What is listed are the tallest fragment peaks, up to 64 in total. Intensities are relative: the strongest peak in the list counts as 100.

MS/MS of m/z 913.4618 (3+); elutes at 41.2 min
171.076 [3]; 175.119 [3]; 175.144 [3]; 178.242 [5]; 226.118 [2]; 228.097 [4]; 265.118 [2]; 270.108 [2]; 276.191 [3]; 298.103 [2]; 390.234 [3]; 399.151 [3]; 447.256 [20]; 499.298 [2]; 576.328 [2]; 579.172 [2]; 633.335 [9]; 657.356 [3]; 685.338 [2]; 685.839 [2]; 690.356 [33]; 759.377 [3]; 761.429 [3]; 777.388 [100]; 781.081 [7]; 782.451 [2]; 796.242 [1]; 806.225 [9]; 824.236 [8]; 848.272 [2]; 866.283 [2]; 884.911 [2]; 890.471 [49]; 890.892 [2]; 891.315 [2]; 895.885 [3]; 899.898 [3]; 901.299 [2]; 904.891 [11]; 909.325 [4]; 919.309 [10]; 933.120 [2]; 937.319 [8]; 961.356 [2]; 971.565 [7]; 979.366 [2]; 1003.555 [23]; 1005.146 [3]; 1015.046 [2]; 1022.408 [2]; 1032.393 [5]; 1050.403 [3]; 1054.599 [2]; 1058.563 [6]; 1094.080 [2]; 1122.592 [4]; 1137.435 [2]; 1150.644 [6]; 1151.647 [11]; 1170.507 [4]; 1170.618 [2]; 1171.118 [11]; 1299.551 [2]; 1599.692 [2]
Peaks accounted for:
m/z 175.12: y1
m/z 499.30: y5
m/z 761.43: y7
m/z 971.57: y9
m/z 1170.62: y22(2+)
m/z 298.10: b3
m/z 399.15: b4
m/z 270.11: a3
First choice: (pyro)-QGETPGASSDLNRLDKDPIYVGGLPR - about even
Observed mass: 2737.364 Da

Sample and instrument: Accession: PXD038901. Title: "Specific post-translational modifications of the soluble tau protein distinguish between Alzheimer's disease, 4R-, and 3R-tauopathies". Organism: Homo sapiens. Proteolysis: trypsin. Instrument: Orbitrap Fusion Lumos, HCD.